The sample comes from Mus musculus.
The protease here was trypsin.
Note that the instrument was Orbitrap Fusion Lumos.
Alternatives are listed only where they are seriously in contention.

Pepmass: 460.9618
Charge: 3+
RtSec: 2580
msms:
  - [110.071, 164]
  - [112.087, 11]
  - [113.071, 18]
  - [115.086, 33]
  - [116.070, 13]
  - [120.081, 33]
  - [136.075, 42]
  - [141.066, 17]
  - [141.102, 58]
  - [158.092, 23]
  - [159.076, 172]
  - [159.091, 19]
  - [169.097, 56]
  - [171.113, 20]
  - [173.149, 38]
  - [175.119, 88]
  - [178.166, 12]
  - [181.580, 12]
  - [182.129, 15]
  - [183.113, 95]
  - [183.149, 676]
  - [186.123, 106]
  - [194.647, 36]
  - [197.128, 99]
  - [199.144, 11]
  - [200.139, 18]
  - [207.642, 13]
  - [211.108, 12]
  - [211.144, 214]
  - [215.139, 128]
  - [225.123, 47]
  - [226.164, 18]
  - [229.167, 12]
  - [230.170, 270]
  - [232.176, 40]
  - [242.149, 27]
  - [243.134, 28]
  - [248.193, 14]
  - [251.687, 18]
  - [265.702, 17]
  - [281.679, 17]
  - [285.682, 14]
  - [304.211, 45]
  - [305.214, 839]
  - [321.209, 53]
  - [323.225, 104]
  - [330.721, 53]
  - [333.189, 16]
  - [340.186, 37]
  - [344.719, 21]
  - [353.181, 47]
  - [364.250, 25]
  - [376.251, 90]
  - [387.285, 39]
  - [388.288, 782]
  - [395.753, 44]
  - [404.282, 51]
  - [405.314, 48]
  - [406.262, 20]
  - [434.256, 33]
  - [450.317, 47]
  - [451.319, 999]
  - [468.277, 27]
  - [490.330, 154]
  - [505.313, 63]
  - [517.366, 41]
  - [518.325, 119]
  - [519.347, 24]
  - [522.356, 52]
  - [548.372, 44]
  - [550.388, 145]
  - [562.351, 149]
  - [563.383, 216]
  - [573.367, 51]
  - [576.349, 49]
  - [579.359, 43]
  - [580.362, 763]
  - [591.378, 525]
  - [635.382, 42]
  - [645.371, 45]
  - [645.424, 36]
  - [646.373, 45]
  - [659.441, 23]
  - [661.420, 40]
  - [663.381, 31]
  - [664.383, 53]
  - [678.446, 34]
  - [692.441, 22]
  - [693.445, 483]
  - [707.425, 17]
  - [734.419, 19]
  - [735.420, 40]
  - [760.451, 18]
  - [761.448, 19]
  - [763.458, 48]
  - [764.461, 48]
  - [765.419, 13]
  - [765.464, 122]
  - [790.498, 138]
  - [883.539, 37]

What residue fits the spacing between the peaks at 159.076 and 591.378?
The match is lysine (K) with a TMTpro tag: gap 432.302, residue mass 432.302.

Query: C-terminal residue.
K, lysine.

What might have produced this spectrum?
TGK[TMTpro]PLEK[TMTpro] (probable, 95%)

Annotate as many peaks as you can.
[(141.066, "b2-H2O"), (159.076, "b2"), (226.164, "y1(2+)"), (281.679, "y2-H2O(2+)"), (305.214, "intact tag"), (340.186, "int PLE"), (344.719, "b4(2+)"), (395.753, "y4(2+)"), (451.319, "y1"), (562.351, "y2-H2O"), (563.383, "a3"), (573.367, "b3-H2O"), (580.362, "y2"), (591.378, "b3"), (693.445, "y3"), (790.498, "y4")]

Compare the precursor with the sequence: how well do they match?
We calculate m/z 460.9617, so the error is +0.2 ppm.

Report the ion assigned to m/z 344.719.
The ion at m/z 344.719 is b4(2+), corresponding to the first 4 residues (TGKP), charge 2+.

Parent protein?
Nestin (Nes, Q6P5H2), residues 827 to 833 (not unique: other genes encoding it, 1).

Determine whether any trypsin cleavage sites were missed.
Zero missed sites.